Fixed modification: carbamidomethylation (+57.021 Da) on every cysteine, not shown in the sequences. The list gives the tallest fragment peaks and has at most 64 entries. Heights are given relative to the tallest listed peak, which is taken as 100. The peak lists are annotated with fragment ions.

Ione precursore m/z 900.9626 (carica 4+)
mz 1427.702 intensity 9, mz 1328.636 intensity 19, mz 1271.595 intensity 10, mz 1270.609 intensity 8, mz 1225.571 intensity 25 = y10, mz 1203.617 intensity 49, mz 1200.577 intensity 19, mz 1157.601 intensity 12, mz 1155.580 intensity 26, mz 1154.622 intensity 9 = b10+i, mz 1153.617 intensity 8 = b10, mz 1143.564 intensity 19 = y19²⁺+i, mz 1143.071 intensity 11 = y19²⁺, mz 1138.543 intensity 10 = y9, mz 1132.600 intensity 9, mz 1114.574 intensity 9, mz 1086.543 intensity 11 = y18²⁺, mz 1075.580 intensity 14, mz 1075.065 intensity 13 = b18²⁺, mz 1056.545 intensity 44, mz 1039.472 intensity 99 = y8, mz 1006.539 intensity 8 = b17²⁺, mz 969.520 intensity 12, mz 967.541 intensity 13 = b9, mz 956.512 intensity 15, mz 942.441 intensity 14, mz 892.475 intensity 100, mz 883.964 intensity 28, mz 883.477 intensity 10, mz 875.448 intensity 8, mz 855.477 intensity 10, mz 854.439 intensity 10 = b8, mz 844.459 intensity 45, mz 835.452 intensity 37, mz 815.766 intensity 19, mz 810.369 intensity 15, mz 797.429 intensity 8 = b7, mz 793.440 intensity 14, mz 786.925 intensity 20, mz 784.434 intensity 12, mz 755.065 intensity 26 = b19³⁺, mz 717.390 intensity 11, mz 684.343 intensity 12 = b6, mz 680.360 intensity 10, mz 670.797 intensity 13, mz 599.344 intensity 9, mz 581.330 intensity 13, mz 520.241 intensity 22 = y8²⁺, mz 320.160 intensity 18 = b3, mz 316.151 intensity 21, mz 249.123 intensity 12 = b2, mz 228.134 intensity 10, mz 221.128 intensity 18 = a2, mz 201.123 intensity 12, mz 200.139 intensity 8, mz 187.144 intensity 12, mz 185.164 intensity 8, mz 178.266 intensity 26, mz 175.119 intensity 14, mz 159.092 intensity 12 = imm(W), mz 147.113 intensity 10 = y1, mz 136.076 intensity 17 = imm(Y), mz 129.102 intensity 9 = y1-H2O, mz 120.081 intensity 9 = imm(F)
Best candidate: TFAVQHLGLWYITIRPDHNISVPEETYSWK [very strong, 99%]
Mods: none
Monoisotopic mass: 3599.8201 Da
Precursor mass error: +0.3 ppm
Explained intensity: 35%
Cleavages seen: 16 of 29
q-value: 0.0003
Protein match: Oxysterol-binding protein homolog 1 (SWH1, P35845)
Position in protein: 932-961
Observed mass: 3599.821 Da
Residues whose order the peaks leave open: T1-F2, V4-H6, T13-D17, P23-W29

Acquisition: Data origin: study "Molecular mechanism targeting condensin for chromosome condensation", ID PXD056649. Source organism: Saccharomyces cerevisiae. Sample conditions: material: recombinant full-length Sgo1 with condensin holo-complex; treatment: BS3 crosslinking; extract: gel band, GluC then trypsin digest. The peptides result from digestion with trypsin. The measurements were made on Orbitrap Fusion Lumos.